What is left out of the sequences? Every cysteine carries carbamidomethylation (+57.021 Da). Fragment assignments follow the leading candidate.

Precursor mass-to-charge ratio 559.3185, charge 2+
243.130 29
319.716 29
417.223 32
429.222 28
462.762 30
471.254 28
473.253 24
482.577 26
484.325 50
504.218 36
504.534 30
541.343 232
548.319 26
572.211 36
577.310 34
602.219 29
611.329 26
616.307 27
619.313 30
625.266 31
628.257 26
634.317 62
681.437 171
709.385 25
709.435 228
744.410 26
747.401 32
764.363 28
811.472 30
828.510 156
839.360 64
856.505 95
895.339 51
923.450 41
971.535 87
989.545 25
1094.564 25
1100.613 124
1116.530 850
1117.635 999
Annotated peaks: 634.317 is y6; 747.401 is y7; 484.325 is b4; 541.343 is b5; 709.435 is b7; 856.505 is b8; 971.535 is b9; 616.307 is y6-H2O; 681.437 is a7; 828.510 is a8; 1117.635 is parent
Leading candidate: RTLLGPAFDK (0.99)
Modified residues: none | Chemical formula: C51H84N14O14 | Calculated mass: 1116.6291 Da | Precursor mass error: -6.0 ppm | Cleavages seen: 6 of 9 | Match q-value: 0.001 | From protein: Mucin-2 (Muc5b, E9Q5I3) | Location: 268-277 | Species: Mus musculus | Measured neutral mass: 1116.622 Da | Residues whose order the peaks leave open: R1-L3, P6-A7

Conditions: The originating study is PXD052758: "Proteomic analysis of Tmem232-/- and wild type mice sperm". Material from Mus musculus was analysed. Recorded for this sample: material: sperm from caudal epididymis; time: 8 weeks old; multiplexed genotypes: Tmem232 knockout and wild type. The digesting enzyme was trypsin. Spectra from timsTOF Pro. The peak lists were processed by MaxQuant, which moves fragments of known charge to their 1+ m/z.